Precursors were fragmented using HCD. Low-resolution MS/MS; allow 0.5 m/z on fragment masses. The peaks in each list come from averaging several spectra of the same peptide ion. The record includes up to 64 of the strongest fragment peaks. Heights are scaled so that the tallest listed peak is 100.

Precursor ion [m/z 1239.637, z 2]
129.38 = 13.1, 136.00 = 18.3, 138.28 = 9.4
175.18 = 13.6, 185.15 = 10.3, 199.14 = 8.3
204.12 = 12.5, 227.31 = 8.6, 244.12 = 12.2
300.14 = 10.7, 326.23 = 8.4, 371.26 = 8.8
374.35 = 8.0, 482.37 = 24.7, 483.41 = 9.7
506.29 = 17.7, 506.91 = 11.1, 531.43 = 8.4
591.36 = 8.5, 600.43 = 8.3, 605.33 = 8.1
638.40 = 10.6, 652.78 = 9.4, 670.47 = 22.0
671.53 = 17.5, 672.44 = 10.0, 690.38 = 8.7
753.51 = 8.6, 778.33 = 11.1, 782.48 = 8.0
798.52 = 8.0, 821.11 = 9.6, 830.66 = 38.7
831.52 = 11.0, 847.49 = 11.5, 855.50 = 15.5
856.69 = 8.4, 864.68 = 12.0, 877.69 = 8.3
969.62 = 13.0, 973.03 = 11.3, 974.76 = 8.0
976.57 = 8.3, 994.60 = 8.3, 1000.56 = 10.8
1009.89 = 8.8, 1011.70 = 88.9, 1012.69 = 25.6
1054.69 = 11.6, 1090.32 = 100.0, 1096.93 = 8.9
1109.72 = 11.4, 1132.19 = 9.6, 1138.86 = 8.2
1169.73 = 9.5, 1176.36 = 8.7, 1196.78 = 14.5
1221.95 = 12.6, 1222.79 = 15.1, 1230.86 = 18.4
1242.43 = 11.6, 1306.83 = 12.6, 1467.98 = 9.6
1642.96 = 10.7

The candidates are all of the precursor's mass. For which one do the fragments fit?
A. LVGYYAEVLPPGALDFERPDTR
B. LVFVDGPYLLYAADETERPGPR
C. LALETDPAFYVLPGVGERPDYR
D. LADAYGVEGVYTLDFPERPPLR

Option D.

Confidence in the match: firm
Ions assigned: 175.18 y1, 482.37 y4, 638.40 y5, 864.68 y7, 1011.70 y8, 830.66 y14++, 973.03 y17++, 1054.69 y18++, 1090.32 y19++, 185.15 b2, 300.14 b3, 371.26 b4, 591.36 b6, 690.38 b7, 847.49 y7-NH3, 994.60 y8-NH3, 1109.72 y9-NH3, 1222.79 y10-NH3, 1642.96 y14-NH3, 506.29 a5, 1138.86 b11 or y20-H2O++, 1230.86 parent-H2O++, 136.00 imm. Y, 483.41 y4 iso1, 1012.69 y8 iso1